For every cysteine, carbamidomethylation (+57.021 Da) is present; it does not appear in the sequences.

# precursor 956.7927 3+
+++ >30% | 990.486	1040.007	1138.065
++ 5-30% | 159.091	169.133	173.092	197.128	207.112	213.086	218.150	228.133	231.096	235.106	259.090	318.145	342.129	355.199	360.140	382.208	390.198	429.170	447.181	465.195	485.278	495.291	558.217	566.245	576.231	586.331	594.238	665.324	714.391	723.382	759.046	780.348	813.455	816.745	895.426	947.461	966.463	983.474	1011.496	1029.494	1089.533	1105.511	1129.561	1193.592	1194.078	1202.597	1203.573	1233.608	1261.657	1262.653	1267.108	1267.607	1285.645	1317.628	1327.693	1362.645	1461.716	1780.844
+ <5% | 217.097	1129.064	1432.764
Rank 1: FSTEEPVGGAISTMVEKDPIDQFGDAK
Confidence: almost certain
Close rivals: n/a
Modifications: none; Calculated monoisotopic mass: 2867.3535 Da; Cleavages seen: 18 of 26; Precursor neutral mass: 2867.356 Da; Order not shown by the fragments: F1-S2, G9-A10, S12-M14, P19-I20, Q22-F23, G24-D25, A26-K27
Peak identities:
169.133  int(PV-CO)
197.128  int(PV)
207.112  a_2
213.086  int(DP)
217.097  b_2-H2O
218.150  y_2
231.096  int(TE)
235.106  b_2
259.090  int(EE)
318.145  b_3-H2O
342.129  int(TEE-H2O)
360.140  int(TEE)
382.208  int(PVGGA)
390.198  y_4
447.181  b_4-H2O
465.195  b_4
495.291  int(PVGGAI)
566.245  a_5
576.231  b_5-H2O
594.238  b_5
665.324  y_6
780.348  y_7
947.461  y_17^2
990.486  y_9
1011.496  y_19^2
1040.007  y_20^2
1089.533  y_21^2
1105.511  y_10
1129.064  y_22-H2O^2
1129.561  y_22-NH3^2
1138.065  y_22^2
1193.592  y_23-H2O^2
1194.078  y_23-NH3^2
1202.597  y_23^2
1233.608  y_11
1267.108  y_24^2
1267.607  y_24^2 13C
1317.628  y_25^2
1362.645  y_12
1461.716  y_13
1780.844  y_16

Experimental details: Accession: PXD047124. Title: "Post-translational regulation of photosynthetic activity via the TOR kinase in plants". Species: Nicotiana benthamiana. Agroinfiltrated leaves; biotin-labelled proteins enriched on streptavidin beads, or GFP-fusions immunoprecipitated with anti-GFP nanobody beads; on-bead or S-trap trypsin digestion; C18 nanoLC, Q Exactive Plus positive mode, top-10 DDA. Sample conditions: material: leaf; treatment: AZD-8055 (TOR inhibitor); dose: 10 µM. The digestion used trypsin. Precursors were fragmented using HCD.